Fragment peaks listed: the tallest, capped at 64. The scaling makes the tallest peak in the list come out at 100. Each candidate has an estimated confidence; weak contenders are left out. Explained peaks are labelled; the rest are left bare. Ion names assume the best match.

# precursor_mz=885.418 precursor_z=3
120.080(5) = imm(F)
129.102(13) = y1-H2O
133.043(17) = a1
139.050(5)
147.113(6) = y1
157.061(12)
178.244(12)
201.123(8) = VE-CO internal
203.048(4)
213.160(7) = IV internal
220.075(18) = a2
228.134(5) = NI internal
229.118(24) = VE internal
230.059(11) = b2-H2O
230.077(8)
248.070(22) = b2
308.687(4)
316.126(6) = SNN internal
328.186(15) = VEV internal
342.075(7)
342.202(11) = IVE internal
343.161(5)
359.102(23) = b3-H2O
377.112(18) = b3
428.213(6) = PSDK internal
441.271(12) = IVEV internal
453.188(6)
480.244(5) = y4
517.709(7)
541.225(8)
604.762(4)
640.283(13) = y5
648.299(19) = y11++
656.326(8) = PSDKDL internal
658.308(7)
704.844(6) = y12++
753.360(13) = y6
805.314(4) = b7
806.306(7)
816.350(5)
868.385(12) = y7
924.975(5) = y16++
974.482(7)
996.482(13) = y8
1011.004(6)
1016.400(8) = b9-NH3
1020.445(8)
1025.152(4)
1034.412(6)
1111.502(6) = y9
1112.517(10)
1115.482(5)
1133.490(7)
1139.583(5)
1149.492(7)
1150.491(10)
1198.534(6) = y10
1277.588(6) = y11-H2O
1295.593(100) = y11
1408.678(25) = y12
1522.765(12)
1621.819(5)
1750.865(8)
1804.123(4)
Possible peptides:
* C[Carbamidomethyl]SESNNIVEVIIPSDKDLC[Carbamidomethyl]GFEK isolated at M+1 (fairly high, 90%)
Modified residues: carbamidomethylation on C1 and carbamidomethylation on C19
Elemental formula: C112H181N29O41S2
Calculated mass: 2652.2411 Da
Share of listed intensity explained: 70%
Stretches of unproven order: C1-S2, S4-I7, V8-I11, G20-E22

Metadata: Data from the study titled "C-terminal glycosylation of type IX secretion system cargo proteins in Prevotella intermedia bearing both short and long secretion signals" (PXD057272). The sample was obtained from Prevotella intermedia ATCC 25611 = DSM 20706. Conditions of this sample: strain: ATCC 25611; medium: brain-heart infusion and tryptic soy broth with hemin, vitamin K and cysteine; time: 24 h growth. The enzyme used for digestion was trypsin. Measurements were performed with Orbitrap Fusion Lumos as the instrument.